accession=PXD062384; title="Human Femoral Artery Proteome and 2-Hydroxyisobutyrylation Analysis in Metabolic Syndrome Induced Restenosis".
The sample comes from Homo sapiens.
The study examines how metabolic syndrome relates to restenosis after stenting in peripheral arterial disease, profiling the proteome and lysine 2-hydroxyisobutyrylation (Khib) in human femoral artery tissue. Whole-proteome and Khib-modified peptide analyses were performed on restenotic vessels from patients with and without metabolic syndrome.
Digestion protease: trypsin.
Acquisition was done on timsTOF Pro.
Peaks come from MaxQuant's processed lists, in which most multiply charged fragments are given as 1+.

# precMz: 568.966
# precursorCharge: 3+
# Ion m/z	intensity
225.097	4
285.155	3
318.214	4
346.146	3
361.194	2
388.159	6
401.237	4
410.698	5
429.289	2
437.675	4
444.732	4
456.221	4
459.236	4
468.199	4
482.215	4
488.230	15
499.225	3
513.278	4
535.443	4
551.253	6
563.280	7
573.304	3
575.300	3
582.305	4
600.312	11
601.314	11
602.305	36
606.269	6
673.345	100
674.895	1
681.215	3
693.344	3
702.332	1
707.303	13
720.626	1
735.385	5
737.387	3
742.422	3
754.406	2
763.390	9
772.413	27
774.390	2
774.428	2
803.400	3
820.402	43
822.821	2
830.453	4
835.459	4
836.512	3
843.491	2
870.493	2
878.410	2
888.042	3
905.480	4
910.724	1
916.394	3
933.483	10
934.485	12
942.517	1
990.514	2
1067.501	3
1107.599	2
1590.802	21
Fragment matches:
mz,ion
602.305,y5
673.345,y6 +A
772.413,y7 +V
942.517,y9 +GL
225.097,b2 +SH
388.159,b3 +Y
600.312,b5 +VL
820.402,b7 +YG
410.698,b7^2
933.483,b8 +L
601.314,y11-NH3^2
582.305,b5-H2O
905.480,a8
513.278,int HYVL
934.485,b8 iso1
Ranked matches:
* SHYVLYGLVAAMQPR, confident, 99%
Molecular formula: C78H121N21O20S; Matched intensity: 58%; Precursor neutral mass: 1703.876 Da; Residues the ladder does not order: S1-H2, V4-L5, A11-R15